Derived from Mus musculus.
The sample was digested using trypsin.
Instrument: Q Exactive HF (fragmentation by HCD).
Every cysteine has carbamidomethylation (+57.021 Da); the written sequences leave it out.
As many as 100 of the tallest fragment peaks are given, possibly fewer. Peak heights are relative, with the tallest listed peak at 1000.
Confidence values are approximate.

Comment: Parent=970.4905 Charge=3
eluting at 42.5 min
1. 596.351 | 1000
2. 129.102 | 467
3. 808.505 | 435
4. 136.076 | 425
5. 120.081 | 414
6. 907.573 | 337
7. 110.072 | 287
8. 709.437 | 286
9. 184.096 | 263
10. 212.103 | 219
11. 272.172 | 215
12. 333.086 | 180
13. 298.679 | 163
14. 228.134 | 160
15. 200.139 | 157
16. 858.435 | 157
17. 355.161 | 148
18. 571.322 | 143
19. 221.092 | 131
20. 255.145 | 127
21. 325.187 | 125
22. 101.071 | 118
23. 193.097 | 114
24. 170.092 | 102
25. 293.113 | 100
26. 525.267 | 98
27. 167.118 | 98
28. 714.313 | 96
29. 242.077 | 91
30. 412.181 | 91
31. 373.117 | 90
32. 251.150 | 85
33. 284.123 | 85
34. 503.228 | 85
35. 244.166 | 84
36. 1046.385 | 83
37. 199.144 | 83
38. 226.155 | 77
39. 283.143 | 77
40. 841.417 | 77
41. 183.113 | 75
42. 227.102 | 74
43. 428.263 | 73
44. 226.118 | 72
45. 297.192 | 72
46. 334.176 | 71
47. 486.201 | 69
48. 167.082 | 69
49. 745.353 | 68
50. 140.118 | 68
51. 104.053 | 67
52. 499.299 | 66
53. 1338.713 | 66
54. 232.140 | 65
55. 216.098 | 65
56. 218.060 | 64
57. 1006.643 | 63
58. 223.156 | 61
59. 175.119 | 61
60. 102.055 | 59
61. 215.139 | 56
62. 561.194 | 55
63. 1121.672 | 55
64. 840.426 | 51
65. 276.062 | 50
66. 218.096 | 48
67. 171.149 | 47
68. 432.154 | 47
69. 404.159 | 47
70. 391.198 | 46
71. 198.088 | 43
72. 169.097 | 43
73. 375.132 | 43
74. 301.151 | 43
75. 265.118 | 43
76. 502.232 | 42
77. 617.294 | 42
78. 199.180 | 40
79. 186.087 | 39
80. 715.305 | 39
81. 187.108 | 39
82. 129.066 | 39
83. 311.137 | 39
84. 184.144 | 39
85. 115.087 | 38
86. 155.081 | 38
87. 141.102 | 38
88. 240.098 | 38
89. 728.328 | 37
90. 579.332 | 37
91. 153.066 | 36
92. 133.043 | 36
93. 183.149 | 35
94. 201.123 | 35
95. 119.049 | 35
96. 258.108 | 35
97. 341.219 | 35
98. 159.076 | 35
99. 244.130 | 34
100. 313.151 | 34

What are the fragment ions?
immonium Q 101.07, immonium E 102.06, immonium C(cam) 133.04, immonium Y 136.08, y1 175.12, a2 193.10, b2 221.09, internal PAG 226.12, internal AGV 228.13, y2-NH3 255.15, y2 272.17, internal GPE 284.12, y6^2 298.68, internal PAGV 325.19, internal GCD 333.09, b3 334.18, internal PEQ 355.16, internal PDC 373.12, internal CDV 375.13, b4 391.20, internal GPEQ 412.18, y4 428.26, internal GCDV 432.15, internal LPDC 486.20, y5 499.30, internal CLK(+100.02) 502.23, internal K(+100.02)GCD 561.19, y6 596.35, b6 617.29, y7 709.44, internal PDCLK(+100.02) 714.31, b7-NH3 728.33, b7 745.35, y8 808.51, b8-H2O 840.43, b8-NH3 841.42, b8 858.44, y9 907.57, y10 1006.64, y11 1121.67, y13 1338.71

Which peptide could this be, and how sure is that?
GYLGPEQLPDCLK(+100.02)GCDVVVIPAGVPR 99%

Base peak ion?
m/z 596.351, ion y6, the last 6 residues (PAGVPR), charge 1+.